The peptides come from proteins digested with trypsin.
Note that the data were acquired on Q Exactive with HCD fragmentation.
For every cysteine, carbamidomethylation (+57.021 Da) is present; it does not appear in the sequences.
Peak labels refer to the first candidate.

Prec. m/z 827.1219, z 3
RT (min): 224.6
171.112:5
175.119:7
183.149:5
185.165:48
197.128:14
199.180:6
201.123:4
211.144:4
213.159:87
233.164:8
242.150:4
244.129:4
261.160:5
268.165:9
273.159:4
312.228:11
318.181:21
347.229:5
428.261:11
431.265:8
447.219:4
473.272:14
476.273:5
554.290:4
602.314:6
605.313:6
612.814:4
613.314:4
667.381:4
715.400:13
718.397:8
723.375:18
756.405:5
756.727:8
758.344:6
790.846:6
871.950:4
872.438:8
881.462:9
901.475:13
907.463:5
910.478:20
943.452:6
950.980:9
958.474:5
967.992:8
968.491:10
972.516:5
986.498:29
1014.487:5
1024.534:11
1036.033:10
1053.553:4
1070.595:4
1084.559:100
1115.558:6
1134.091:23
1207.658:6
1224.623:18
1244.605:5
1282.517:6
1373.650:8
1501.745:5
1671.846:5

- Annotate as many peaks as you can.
  * 1084.559 = y20(2+)
* 213.159 = b2
* 185.165 = a2
* 986.498 = y18(2+)
* 1134.091 = y21(2+)
* 723.375 = y20(3+)
* 197.128 = internal-VP
* 312.228 = b3
* 1036.033 = y19(2+)
* 950.980 = y17(2+)
* 881.462 = y7
* 268.165 = internal-PVA
* 1373.650 = y11
* 718.397 = y6
* 1115.558 = y9
* 605.313 = y5
* 476.273 = y4
* 1501.745 = y12
* 347.229 = y3
* 1244.605 = y10
* 907.463 = y16(2+)
* 1671.846 = y14
* 171.112 = internal-VA
* 242.150 = internal-AGL
* 201.123 = internal-SL
* 871.950 = y15(2+)

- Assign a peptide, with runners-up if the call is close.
  LVVPVASAAGLKEEYAYLEESLK 90%